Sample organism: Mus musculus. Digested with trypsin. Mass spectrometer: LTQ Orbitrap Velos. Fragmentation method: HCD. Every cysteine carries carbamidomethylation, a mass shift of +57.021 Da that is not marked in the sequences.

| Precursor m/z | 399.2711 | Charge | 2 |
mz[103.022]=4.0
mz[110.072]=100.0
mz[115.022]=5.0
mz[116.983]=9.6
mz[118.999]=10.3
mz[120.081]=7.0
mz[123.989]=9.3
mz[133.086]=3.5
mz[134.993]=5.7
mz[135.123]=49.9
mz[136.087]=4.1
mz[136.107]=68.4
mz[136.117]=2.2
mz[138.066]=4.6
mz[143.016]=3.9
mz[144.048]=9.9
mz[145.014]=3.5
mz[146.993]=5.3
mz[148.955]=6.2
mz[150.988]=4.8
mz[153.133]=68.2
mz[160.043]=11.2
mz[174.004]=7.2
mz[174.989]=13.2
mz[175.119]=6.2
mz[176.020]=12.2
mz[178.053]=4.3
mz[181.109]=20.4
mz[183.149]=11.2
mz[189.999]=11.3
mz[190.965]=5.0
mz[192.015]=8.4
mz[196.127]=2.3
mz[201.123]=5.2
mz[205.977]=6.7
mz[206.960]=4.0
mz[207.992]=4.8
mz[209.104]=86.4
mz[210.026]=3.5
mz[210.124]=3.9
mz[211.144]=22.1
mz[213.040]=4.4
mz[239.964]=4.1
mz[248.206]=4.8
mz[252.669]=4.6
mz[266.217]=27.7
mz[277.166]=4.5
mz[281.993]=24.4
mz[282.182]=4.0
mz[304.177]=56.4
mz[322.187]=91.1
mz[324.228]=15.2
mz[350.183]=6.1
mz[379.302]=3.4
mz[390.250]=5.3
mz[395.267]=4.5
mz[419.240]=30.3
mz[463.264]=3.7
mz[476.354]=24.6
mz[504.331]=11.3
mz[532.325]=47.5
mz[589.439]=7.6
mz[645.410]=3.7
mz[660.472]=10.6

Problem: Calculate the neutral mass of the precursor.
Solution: M = (m/z − 1.00728) × 2 = 796.528 Da.

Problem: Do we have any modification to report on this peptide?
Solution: Yes, the peptide is modified: a heavy SILAC label on K7.

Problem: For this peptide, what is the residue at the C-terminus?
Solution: Lysine (K)

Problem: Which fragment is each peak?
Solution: 110.07 [immonium H], 135.12 [y1-H2O], 136.11 [y1-NH3], 153.13 [y1], 181.11 [a2], 183.15 [internal IP-CO], 209.10 [b2], 210.12 [b4^2+], 211.14 [internal IP], 248.21 [y2-H2O], 266.22 [y2], 282.18 [internal AIP], 304.18 [b3-H2O], 322.19 [b3], 324.23 [internal IPI], 379.30 [y3], 395.27 [internal AIPI], 419.24 [b4], 476.35 [y4], 504.33 [a5], 532.33 [b5], 589.44 [y5], 645.41 [b6], 660.47 [y6]

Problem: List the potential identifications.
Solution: HAIPIIK(+6.02) (0.99)

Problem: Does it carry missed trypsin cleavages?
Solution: There are none.

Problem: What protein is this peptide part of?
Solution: Putative ATP-dependent RNA helicase Pl10 (D1Pas1, P16381), residues 208 to 214 (not unique: other genes encoding it, 2).

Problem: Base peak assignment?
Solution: m/z 110.072, ion immonium H, the immonium ion of histidine.

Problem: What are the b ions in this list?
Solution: b2, b3, b4, b5 and b6.